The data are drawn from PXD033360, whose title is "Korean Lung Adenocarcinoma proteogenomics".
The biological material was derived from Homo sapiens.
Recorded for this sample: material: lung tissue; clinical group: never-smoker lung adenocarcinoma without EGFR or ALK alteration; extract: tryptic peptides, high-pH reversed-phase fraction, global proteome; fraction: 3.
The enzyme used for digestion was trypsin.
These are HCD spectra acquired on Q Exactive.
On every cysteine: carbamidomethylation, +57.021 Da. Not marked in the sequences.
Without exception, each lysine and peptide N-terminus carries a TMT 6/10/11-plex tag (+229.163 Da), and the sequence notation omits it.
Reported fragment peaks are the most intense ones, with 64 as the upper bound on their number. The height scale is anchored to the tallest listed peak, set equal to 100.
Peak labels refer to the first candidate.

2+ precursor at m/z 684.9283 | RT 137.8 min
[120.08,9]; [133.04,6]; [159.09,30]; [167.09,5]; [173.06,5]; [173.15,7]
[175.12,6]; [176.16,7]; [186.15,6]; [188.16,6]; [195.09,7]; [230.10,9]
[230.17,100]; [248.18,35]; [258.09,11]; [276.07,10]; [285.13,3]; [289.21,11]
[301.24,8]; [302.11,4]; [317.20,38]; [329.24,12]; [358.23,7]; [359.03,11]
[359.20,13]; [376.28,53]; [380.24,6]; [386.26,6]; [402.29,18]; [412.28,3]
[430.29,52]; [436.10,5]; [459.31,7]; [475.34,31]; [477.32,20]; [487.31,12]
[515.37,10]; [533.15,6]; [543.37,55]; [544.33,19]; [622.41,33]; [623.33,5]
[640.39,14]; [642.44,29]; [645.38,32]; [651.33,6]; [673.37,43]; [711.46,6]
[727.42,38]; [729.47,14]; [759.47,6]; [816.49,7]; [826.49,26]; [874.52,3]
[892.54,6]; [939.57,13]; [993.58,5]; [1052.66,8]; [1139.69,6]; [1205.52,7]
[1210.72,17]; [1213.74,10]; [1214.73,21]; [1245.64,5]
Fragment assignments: y1 +K (376.28), y2 +T (477.32), y3 +Y (640.39), y4 +S (727.42), y5 +V (826.49), y6 +L (939.57), y7 +L (1052.66), b1 +S (317.20), b2 +L (430.29), b3 +L (543.37), b4 +V (642.44), b5 +S (729.47), b6 +Y (892.54), b7 +T (993.58), y2-H2O (459.31), b2-H2O (412.28), b5-H2O (711.46), b6-H2O (874.52), a1 (289.21), a2 (402.29), a3 (515.37), intact tag (230.17)
Peptide: SLLVSYTK
ID confidence: 99%
Modifications: only the fixed ones
Formula: C58[13C]8H111N11[15N]2O17
Calculated monoisotopic mass: 1367.8430 Da
Precursor mass error: -0.7 ppm
Intensity explained: 51%